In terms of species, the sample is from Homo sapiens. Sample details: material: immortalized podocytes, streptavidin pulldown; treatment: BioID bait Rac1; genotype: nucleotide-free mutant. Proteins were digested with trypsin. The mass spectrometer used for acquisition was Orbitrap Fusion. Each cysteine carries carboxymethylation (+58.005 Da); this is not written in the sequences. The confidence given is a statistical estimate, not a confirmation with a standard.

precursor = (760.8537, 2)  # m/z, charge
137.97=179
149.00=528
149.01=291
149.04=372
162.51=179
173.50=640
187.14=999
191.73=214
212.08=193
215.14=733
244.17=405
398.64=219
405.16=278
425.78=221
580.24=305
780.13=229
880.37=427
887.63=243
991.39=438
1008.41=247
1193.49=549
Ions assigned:
580.24  y5
1008.41  y9
1193.49  y11
215.14  b2
991.39  y9-NH3
187.14  a2
Ranking:
1. TIIGQQGDQSCANK	probable, 90%
Calculated mass: 1519.6937 Da
Precursor mass error: -0.5 ppm
Backbone bonds with an ion: 4 of 13
Precursor neutral mass: 1519.693 Da